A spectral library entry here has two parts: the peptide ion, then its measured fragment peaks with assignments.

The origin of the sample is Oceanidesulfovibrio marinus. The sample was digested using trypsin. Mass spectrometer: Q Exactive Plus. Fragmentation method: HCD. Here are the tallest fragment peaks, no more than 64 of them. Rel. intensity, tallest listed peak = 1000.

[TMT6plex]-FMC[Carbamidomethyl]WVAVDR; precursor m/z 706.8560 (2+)
102.055 (rel. int. 45)
110.071 (rel. int. 107)
112.087 (rel. int. 47) immonium R-17
116.071 (rel. int. 48)
120.081 (rel. int. 163) immonium F
133.043 (rel. int. 50) immonium C(cam)
136.076 (rel. int. 155)
158.092 (rel. int. 78) y1-17
159.091 (rel. int. 185) immonium W
171.112 (rel. int. 44)
175.119 (rel. int. 1000) y1
176.159 (rel. int. 42)
188.159 (rel. int. 43)
198.076 (rel. int. 53)
215.066 (rel. int. 69)
216.098 (rel. int. 55)
230.170 (rel. int. 666) tag ion
235.118 (rel. int. 63)
248.180 (rel. int. 107)
273.119 (rel. int. 122) y2-17
290.146 (rel. int. 43) y2
310.701 (rel. int. 53)
328.149 (rel. int. 71)
349.243 (rel. int. 88) a1
376.275 (rel. int. 366)
377.238 (rel. int. 163) b1
427.698 (rel. int. 48)
460.251 (rel. int. 62) y4
473.328 (rel. int. 95)
477.231 (rel. int. 64)
489.360 (rel. int. 54)
505.316 (rel. int. 44)
506.247 (rel. int. 46)
508.280 (rel. int. 93) b2
512.277 (rel. int. 46)
529.281 (rel. int. 172)
536.307 (rel. int. 76)
586.339 (rel. int. 64)
593.279 (rel. int. 415)
604.385 (rel. int. 56)
614.370 (rel. int. 176)
620.399 (rel. int. 92)
624.354 (rel. int. 55)
642.364 (rel. int. 214)
650.334 (rel. int. 42)
668.308 (rel. int. 112) b3
678.368 (rel. int. 203)
688.352 (rel. int. 79)
698.345 (rel. int. 42) prec-17^2
699.422 (rel. int. 51)
703.384 (rel. int. 50)
824.374 (rel. int. 49)
838.501 (rel. int. 43)
854.388 (rel. int. 139) b4
856.968 (rel. int. 71)
905.427 (rel. int. 67) y7
953.456 (rel. int. 114) b5
1024.493 (rel. int. 137) b6
1036.467 (rel. int. 112) y8
1183.536 (rel. int. 82)
1238.586 (rel. int. 166) b8
1254.575 (rel. int. 144)
1255.573 (rel. int. 272)
1258.582 (rel. int. 107)
Confidence in the match: very strong, 99%

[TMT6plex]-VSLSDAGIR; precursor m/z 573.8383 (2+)
110.072 (rel. int. 206)
112.087 (rel. int. 50) immonium R-17
112.112 (rel. int. 54)
114.103 (rel. int. 117)
115.087 (rel. int. 49)
116.071 (rel. int. 33)
120.081 (rel. int. 44)
136.076 (rel. int. 59)
141.102 (rel. int. 28)
143.455 (rel. int. 29)
143.462 (rel. int. 27)
158.092 (rel. int. 129) y1-17
175.119 (rel. int. 525) y1
175.156 (rel. int. 27)
176.159 (rel. int. 36)
182.081 (rel. int. 30)
188.159 (rel. int. 35)
230.170 (rel. int. 530) tag ion
248.181 (rel. int. 158)
271.176 (rel. int. 37) y2-17
274.187 (rel. int. 136)
300.166 (rel. int. 48)
301.244 (rel. int. 109) a1
301.666 (rel. int. 29)
328.198 (rel. int. 55) y3-17
329.193 (rel. int. 54)
329.238 (rel. int. 172) b1
351.731 (rel. int. 45)
376.275 (rel. int. 93)
416.261 (rel. int. 1000) y4
433.298 (rel. int. 56)
443.790 (rel. int. 86)
459.242 (rel. int. 32)
474.244 (rel. int. 36)
514.339 (rel. int. 78)
525.961 (rel. int. 30)
529.357 (rel. int. 58) b3
530.352 (rel. int. 30)
542.322 (rel. int. 190)
552.666 (rel. int. 73)
552.999 (rel. int. 51)
556.361 (rel. int. 84)
564.835 (rel. int. 73) prec-18^2
565.326 (rel. int. 33) prec-17^2
565.827 (rel. int. 100)
568.311 (rel. int. 75)
568.646 (rel. int. 28)
587.344 (rel. int. 29)
591.288 (rel. int. 36)
616.386 (rel. int. 38) b4
619.360 (rel. int. 30)
623.339 (rel. int. 226)
701.375 (rel. int. 28)
731.413 (rel. int. 616) b5
781.900 (rel. int. 38)
782.396 (rel. int. 49)
802.453 (rel. int. 49) b6
818.436 (rel. int. 141) y8
859.473 (rel. int. 192) b7
917.500 (rel. int. 39)
972.555 (rel. int. 47) b8
988.540 (rel. int. 110)
989.542 (rel. int. 148)
992.550 (rel. int. 103)
Confidence in the match: very strong, 99%